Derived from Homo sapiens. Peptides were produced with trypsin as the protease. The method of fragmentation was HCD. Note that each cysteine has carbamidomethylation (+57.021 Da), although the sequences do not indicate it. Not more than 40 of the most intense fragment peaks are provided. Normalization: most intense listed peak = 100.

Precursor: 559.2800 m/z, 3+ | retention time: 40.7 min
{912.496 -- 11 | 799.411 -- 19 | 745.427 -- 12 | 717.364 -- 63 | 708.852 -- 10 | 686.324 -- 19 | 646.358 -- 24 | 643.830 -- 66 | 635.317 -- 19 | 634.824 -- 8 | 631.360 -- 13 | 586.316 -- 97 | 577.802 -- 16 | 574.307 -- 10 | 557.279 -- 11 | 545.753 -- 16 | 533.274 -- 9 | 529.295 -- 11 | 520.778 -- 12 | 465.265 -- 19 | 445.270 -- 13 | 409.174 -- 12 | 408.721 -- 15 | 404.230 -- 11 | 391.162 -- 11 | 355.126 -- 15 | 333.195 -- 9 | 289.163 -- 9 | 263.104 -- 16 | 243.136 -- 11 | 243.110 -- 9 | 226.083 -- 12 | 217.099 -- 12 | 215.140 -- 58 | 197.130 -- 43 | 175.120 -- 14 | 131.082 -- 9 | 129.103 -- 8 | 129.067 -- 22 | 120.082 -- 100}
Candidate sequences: {"EIFDNQLLEERNR": "high"}
Monoisotopic mass: 1674.8325 Da
Precursor mass error: -8.6 ppm
Bonds covered: 10 of 12
From protein: PWWP domain-containing DNA repair factor 3A (PWWP3A, Q2TAK8)
Organism: Homo sapiens
Stretches of unproven order: E1-I2, L8-E9
What each peak is: 120.08 is immonium F; 586.32 is y9(2+); 643.83 is y10(2+); 717.36 is y11(2+); 215.14 is a2; 465.27 is y7(2+); 686.32 is y5-NH3; 799.41 is y6-NH3; 635.32 is y10-NH3(2+); 263.10 is internal FD; 577.80 is y9-NH3(2+); 408.72 is y6(2+); 175.12 is y1; 445.27 is y3; 520.78 is y8-NH3(2+); 243.14 is b2; 557.28 is y4-NH3; 912.50 is y7-NH3; 529.30 is y8(2+); 574.31 is y4; 708.85 is y11-NH3(2+); 289.16 is y2; 243.11 is internal NQ; 634.82 is y10-H2O(2+)